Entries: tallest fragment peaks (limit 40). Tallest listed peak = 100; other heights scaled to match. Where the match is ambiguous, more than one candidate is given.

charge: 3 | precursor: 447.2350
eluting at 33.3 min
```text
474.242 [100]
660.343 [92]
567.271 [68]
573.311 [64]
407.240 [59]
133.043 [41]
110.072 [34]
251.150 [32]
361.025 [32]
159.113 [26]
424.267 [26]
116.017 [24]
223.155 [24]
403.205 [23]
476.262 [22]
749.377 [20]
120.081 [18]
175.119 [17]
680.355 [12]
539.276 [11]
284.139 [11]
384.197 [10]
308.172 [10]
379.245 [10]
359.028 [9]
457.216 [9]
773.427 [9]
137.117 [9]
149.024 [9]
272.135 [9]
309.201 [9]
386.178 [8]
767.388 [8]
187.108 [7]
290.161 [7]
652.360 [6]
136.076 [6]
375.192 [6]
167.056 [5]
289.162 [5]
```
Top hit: HLGVC[+57.0215]ISVANNR (toss-up); HIGVC[+57.0215]ISVANNR (toss-up)
Precursor neutral mass: 1338.683 Da
Annotated peaks (top candidate): y1 175.119; y2 289.162; y3 403.205; y4 474.242; y5 573.311; y6 660.343; y7 773.427; b2 251.150; b3 308.172; b4 407.240; b5 567.271; b5^2 284.139; b6 680.355; b7 767.388; b7^2 384.197; y2-NH3 272.135; y3-NH3 386.178; y4-NH3 457.216; b3-H2O 290.161; b7-H2O 749.377; b7-H2O^2 375.192; a2 223.155; a4 379.245; a5 539.276; a6 652.360; internal-SV-CO 159.113; internal-SV 187.108; imm. H 110.072; imm. C(cam) 133.043

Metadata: The material is from Homo sapiens. The sample: strain: HEK293; material: cells; method: SILAC labelling; fraction: 01. Digestion enzyme: trypsin. The technique used to fragment the peptides was HCD.